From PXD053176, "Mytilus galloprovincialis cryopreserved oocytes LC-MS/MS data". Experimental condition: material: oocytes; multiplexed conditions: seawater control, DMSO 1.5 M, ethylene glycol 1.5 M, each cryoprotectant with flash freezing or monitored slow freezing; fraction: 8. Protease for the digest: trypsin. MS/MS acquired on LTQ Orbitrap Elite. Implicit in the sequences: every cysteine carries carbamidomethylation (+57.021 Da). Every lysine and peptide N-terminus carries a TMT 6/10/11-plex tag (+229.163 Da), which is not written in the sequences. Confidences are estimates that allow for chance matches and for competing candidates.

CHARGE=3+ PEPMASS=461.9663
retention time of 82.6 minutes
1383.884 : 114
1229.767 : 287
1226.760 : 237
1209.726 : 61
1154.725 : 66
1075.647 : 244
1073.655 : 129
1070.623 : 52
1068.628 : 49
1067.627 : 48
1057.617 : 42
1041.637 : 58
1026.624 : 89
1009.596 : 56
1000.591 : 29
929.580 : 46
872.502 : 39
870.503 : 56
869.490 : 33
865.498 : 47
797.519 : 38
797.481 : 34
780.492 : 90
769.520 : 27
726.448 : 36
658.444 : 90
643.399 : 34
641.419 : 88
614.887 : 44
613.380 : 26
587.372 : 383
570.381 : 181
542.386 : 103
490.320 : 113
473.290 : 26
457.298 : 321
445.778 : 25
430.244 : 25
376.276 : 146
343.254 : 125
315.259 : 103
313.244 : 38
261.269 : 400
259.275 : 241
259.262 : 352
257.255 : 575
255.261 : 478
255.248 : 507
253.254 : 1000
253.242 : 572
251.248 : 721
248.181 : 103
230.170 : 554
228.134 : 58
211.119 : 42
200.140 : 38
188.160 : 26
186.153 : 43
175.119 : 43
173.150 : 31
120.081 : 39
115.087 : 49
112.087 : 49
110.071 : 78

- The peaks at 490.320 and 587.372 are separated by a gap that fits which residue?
  They sit 97.052 apart, and that matches proline (P) (residue mass 97.053).

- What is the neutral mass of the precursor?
  1382.877 Da, calculated as (m/z − 1.00728) × 3.

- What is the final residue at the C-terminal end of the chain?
  Residue: lysine (K).

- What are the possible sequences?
  INLARPNK
Chance of being right: 0.90

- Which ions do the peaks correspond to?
  112.087: Imm-R-NH3, 230.170: cleaved tag, 315.259: a1, 343.254: b1, 376.276: y1, 457.298: b2, 473.290: y2-NH3, 490.320: y2, 542.386: a3, 570.381: b3, 587.372: y3, 641.419: b4, 726.448: y4-NH3, 780.492: b5-NH3, 797.481: y5-NH3, 797.519: b5, 1041.637: y7, 1383.884: parent

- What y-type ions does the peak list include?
  y1, y2, y3 and y7.

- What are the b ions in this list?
  b1, b2, b3, b4 and b5.